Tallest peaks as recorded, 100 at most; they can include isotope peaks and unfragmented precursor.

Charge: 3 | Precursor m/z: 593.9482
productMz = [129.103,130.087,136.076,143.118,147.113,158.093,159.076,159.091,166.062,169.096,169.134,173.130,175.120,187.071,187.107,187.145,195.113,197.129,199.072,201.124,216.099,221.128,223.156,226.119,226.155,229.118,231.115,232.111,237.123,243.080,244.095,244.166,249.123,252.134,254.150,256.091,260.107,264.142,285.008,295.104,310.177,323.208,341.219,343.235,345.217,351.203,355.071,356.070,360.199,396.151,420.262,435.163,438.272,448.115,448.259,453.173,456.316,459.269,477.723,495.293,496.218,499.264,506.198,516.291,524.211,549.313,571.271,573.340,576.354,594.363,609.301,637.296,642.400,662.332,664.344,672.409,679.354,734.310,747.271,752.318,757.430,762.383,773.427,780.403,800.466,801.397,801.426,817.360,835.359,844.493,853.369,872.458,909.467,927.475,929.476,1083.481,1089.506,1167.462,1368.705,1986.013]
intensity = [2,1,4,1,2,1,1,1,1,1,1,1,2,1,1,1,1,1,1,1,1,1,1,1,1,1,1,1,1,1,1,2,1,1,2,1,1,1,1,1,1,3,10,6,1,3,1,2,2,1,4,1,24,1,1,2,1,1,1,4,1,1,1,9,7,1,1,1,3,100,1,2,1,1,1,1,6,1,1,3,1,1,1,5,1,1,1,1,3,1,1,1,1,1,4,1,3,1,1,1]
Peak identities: 175.12 y(1) +R, 360.20 y(3) +AN, 459.27 y(4) +V, 516.29 y(5) +G, 679.35 y(6) +Y, 780.40 y(7) +T, 927.48 y(8) +F, 664.34 y(12)²⁺, 166.06 b(1) +[Formyl]-H, 295.10 b(2) +E, 396.15 b(3) +T, 453.17 b(4) +G, 524.21 b(5) +A, 637.30 b(6) +I, 752.32 b(7) +D, 853.37 b(8) +T, 158.09 y(1)-NH3, 499.26 y(5)-NH3, 662.33 y(6)-NH3, 762.38 y(7)-H2O, 909.47 y(8)-H2O, 435.16 b(4)-H2O, 506.20 b(5)-H2O, 734.31 b(7)-H2O, 835.36 b(8)-H2O, 1083.48 b(10)-H2O, 496.22 a(5), 609.30 a(6), 136.08 imm Y
Peptide: [Formyl]-HETGAIDTFTYGVANR, probable, 90%
Formula: C77H114N22O27
Calculated monoisotopic mass: 1778.8224 Da
Share of listed intensity explained: 22%
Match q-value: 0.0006
Species: Sordaria macrospora
Measured neutral mass: 1778.823 Da

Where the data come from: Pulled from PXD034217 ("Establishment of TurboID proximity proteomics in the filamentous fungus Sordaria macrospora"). Sample: Sordaria macrospora. Sample details: material: mycelium; medium: Sordaria Westergaard's medium with 50 nM biotin and 40 mg/L arginine; time: 4 days growth; treatment: biotin boost 10 µM, 30 min; extract: biotin affinity purification (Strep-Tactin). Digested with trypsin. MS instrument: Q Exactive HF. Charge deconvolution was applied to those fragments whose charge was readable.